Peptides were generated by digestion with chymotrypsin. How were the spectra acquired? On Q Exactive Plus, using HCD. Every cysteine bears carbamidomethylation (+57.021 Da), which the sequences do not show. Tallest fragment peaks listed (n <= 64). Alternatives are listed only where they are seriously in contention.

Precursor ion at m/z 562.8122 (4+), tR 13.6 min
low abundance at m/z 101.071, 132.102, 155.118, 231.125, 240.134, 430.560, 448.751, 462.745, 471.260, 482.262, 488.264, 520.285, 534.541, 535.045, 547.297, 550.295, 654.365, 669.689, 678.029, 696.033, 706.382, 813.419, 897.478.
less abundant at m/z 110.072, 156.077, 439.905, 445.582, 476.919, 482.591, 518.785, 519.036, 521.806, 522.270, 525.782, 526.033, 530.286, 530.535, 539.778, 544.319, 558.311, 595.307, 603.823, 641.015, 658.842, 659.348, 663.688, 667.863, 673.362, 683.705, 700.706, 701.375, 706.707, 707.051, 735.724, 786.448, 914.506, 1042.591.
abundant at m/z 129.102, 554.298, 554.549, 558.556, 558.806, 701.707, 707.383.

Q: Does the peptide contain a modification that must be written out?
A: Modifications to report: none.

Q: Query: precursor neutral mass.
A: In daltons, 2247.220, from (m/z − 1.00728) × 4.

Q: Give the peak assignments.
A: 132.102 y1+ +L, 544.319 y4+ +RQQ, 673.362 y5+ +E, 786.448 y6+ +L, 914.506 y7+ +Q, 1042.591 y8+ +K, 521.806 y8++, 654.365 y10++ +HQ, 641.015 y15+++, 683.705 y16+++ +Q, 707.383 y17+++ +A, 813.419 b7+, 471.260 b8++ +K, 603.823 b10++ +HQ, 667.863 b11++ +K, 445.582 b11+++, 488.264 b12+++ +Q, 663.688 b16+++, 706.382 b17+++ +Q, 897.478 y7-NH3+, 448.751 y7-H2O++, 462.745 b8-NH3++, 595.307 b10-NH3++, 659.348 b11-NH3++, 558.311 precursor-H2O++++, 558.556 precursor-NH3++++, 101.071 imm. Q, 110.072 imm. H, 558.806 precursor-NH3++++ isotope

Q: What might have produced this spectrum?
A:
* KAQAREEKHQKQLERQQL (confidence 99%)

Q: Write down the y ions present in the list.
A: y1, y4, y5, y6, y7, y8, y10, y15, y16 and y17.

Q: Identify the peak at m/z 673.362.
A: Ion: y5+. m/z: 673.362. Corresponds to the last 5 residues (ERQQL), charge 1+.

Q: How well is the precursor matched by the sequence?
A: Computed m/z 562.8122, giving 0.0 ppm error.